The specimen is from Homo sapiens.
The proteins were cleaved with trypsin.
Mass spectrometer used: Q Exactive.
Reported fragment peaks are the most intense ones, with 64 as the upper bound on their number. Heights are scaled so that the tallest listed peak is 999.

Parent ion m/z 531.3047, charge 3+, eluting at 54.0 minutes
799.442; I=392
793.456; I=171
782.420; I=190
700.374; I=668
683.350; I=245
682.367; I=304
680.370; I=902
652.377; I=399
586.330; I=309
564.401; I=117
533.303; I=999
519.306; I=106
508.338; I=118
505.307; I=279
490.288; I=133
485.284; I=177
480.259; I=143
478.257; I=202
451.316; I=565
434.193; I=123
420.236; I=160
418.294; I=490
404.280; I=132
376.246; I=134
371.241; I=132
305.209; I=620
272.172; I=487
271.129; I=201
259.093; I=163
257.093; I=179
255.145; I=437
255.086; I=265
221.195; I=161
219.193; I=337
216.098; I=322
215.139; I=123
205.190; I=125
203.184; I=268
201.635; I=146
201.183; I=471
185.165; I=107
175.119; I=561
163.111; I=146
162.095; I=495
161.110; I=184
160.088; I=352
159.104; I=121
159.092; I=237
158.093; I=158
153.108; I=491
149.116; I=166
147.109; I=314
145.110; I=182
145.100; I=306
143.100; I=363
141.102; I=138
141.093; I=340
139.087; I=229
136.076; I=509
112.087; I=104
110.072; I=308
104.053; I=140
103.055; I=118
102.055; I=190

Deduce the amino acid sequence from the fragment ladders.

Precursor neutral mass is 1590.892 Da (m/z 531.3047, charge state 3+).

The y ladder begins at 19.018 (water plus a proton) and is read from the C-terminus:
y1 175.119: +156.101 = R
y2 272.172: +97.053 = P
y3 371.241: +99.069 = V
y4 485.284: +114.043 = N
y5 586.330: +101.046 = T
y6 700.374: +114.044 = N
y7 799.442: +99.068 = V
Subtract the last y ion from the whole peptide (MH+): 792.46 = a stretch that the mass alone does not identify

b-ion ladder, read starting at the N-terminus, from a single proton (1.007):
b2 533.303: +532.296 = a gap that fits M + P, or N + N, after taking off the terminal +304.21 (order open)
b3 680.370: +147.067 = F
b4 793.456: +113.086 = L/I

What the steps support is [gap 532.296]FLVNTNVPR; they leave the rest open. Any L could be I.

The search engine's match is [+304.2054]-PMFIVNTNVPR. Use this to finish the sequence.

532.296 Da is [+304.2054]-PM, whose residues add up to 532.299.
The whole peptide comes to 1590.886 Da, against 1590.892 measured.

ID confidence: fairly confident
Annotated peaks: 104.05: imm M, 112.09: imm R-NH3, 158.09: y1-NH3, 175.12: y1, 255.15: y2-NH3, 272.17: y2, 371.24: y3, 485.28: y4, 505.31: a2, 533.30: b2, 586.33: y5, 652.38: a3, 680.37: b3, 682.37: y6-H2O, 683.35: y6-NH3, 700.37: y6, 782.42: y7-NH3, 793.46: b4, 799.44: y7